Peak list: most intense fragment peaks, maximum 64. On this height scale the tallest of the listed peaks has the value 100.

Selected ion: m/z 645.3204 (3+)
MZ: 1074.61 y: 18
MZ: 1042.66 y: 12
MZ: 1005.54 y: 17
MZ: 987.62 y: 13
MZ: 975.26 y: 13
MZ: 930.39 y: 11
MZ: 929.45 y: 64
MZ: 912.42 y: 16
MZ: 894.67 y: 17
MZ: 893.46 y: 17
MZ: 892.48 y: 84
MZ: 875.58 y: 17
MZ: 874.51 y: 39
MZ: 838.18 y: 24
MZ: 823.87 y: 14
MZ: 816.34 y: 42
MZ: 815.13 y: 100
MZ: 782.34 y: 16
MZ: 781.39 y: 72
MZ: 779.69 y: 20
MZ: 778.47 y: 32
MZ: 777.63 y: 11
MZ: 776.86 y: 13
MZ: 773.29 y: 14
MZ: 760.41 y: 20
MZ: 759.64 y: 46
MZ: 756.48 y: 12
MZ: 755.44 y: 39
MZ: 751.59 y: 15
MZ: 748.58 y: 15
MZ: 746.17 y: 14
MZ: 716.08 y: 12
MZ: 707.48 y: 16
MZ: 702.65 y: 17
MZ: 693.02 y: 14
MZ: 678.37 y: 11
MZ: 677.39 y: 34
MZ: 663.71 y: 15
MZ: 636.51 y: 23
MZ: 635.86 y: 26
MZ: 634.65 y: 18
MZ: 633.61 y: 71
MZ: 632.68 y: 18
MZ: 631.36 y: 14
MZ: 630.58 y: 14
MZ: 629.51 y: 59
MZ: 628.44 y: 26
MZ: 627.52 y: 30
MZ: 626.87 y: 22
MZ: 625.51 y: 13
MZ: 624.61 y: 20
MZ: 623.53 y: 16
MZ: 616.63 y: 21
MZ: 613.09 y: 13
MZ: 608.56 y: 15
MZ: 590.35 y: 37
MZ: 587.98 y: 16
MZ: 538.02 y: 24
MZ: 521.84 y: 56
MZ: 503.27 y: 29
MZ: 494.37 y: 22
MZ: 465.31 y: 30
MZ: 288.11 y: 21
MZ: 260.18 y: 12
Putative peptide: TWDEVANIINTSSGGELK
Assignment confidence: 0.99
Modified residues: none | Chemical formula: C83H132N22O31 | Monoisotopic mass: 1932.9429 Da | Precursor mass error: -1.8 ppm | Bond coverage: 10 of 17 | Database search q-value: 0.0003 | Protein match: Zinc metalloprotease (rasP, A0AB74R0M6) | Protein positions: 149-166 | Species: Clostridioides difficile
Peak labels:
MZ: 1074.61 y: 18 assignment: ?
MZ: 1042.66 y: 12 assignment: b9
MZ: 1005.54 y: 17 assignment: y10
MZ: 987.62 y: 13 assignment: ?
MZ: 975.26 y: 13 assignment: ?
MZ: 930.39 y: 11 assignment: b8 13C
MZ: 929.45 y: 64 assignment: b8
MZ: 912.42 y: 16 assignment: b8-17
MZ: 894.67 y: 17 assignment: b17^2
MZ: 893.46 y: 17 assignment: y9 13C
MZ: 892.48 y: 84 assignment: y9
MZ: 875.58 y: 17 assignment: ?
MZ: 874.51 y: 39 assignment: ?
MZ: 838.18 y: 24 assignment: b16^2
MZ: 823.87 y: 14 assignment: y16^2
MZ: 816.34 y: 42 assignment: ?
MZ: 815.13 y: 100 assignment: ?
MZ: 782.34 y: 16 assignment: ?
MZ: 781.39 y: 72 assignment: ?
MZ: 779.69 y: 20 assignment: ?
MZ: 778.47 y: 32 assignment: y8
MZ: 777.63 y: 11 assignment: ?
MZ: 776.86 y: 13 assignment: ?
MZ: 773.29 y: 14 assignment: ?
MZ: 760.41 y: 20 assignment: ?
MZ: 759.64 y: 46 assignment: ?
MZ: 756.48 y: 12 assignment: ?
MZ: 755.44 y: 39 assignment: ?
MZ: 751.59 y: 15 assignment: ?
MZ: 748.58 y: 15 assignment: ?
MZ: 746.17 y: 14 assignment: ?
MZ: 716.08 y: 12 assignment: ?
MZ: 707.48 y: 16 assignment: b13-18^2
MZ: 702.65 y: 17 assignment: ?
MZ: 693.02 y: 14 assignment: ?
MZ: 678.37 y: 11 assignment: y7 13C
MZ: 677.39 y: 34 assignment: y7
MZ: 663.71 y: 15 assignment: ?
MZ: 636.51 y: 23 assignment: ?
MZ: 635.86 y: 26 assignment: ?
MZ: 634.65 y: 18 assignment: ?
MZ: 633.61 y: 71 assignment: ?
MZ: 632.68 y: 18 assignment: ?
MZ: 631.36 y: 14 assignment: b5
MZ: 630.58 y: 14 assignment: ?
MZ: 629.51 y: 59 assignment: b11^2
MZ: 628.44 y: 26 assignment: ?
MZ: 627.52 y: 30 assignment: ?
MZ: 626.87 y: 22 assignment: ?
MZ: 625.51 y: 13 assignment: ?
MZ: 624.61 y: 20 assignment: ?
MZ: 623.53 y: 16 assignment: ?
MZ: 616.63 y: 21 assignment: ?
MZ: 613.09 y: 13 assignment: ?
MZ: 608.56 y: 15 assignment: ?
MZ: 590.35 y: 37 assignment: y6
MZ: 587.98 y: 16 assignment: ?
MZ: 538.02 y: 24 assignment: ?
MZ: 521.84 y: 56 assignment: b9^2
MZ: 503.27 y: 29 assignment: y5
MZ: 494.37 y: 22 assignment: ?
MZ: 465.31 y: 30 assignment: ?
MZ: 288.11 y: 21 assignment: b2
MZ: 260.18 y: 12 assignment: y2

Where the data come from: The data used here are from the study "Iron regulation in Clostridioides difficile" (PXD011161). The biological material was derived from Clostridioides difficile 050-P50-2011. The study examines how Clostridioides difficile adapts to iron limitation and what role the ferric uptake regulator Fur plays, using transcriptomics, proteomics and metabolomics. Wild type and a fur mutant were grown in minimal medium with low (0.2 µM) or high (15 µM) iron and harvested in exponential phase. Conditions of this sample: material: cells (cytoplasmic proteome); genotype: wild type; treatment: low iron; dose: 0.2 µM iron; time: exponential growth phase; medium: Clostridium difficile minimal medium (CDMM). Peptides were produced with trypsin as the protease. MS instrument: LTQ Orbitrap Elite | fragmentation: CID. The fragment scans are low resolution (about ±0.5 m/z).